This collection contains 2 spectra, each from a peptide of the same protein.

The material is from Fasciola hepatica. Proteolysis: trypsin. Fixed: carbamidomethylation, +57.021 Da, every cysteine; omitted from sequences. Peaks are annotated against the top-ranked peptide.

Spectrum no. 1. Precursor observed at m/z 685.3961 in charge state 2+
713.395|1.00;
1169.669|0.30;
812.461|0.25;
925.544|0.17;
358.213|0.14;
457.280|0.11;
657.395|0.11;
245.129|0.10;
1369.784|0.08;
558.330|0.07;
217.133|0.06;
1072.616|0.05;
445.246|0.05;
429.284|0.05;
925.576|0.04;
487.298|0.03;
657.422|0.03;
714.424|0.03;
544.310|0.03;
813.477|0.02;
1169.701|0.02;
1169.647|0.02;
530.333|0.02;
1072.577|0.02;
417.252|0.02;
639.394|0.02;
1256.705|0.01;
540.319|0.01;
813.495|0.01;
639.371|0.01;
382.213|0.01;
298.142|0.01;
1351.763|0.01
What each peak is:
487.298 → y4
713.395 → y6
812.461 → y7
925.544 → y8
1072.616 → y9
1169.669 → y10
1256.705 → y11
445.246 → b4
558.330 → b5
657.395 → b6
540.319 → b5-H2O
639.394 → b6-H2O
417.252 → a4
530.333 → a5
1369.784 → prec
217.133 → internal PF-CO
245.129 → internal PF
298.142 → internal PEA
358.213 → internal PFL
457.280 → internal PFLV
Peptide: LSPFLVPEALQR
Match confidence: near certain
Close rivals: n/a

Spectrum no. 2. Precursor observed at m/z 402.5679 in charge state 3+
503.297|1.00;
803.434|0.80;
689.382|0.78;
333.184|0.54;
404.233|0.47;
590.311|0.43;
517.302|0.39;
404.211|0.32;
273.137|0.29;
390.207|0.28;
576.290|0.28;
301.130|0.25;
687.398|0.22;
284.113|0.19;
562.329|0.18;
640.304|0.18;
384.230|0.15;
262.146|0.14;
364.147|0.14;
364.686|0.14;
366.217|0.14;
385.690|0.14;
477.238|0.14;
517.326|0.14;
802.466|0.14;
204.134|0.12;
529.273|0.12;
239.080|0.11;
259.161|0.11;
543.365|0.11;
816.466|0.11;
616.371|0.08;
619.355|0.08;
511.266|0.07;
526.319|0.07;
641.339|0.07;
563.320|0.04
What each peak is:
262.146 → y2
333.184 → y3
404.233 → y4
517.302 → y5
259.161 → y5(2+)
616.371 → y6
687.398 → y7
816.466 → y8
590.311 → b5
689.382 → b6
802.466 → b7
364.147 → internal YEA
Peptide: IIYEAVLAASR
Match confidence: near certain
Close rivals: n/a

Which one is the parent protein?
Xaa-Pro dipeptidase (D915_003212, A0A4E0RIJ6).

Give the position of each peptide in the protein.
IIYEAVLAASR (319-329), LSPFLVPEALQR (447-458).

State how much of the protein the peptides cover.
A total of 23 of 504 residues (5%).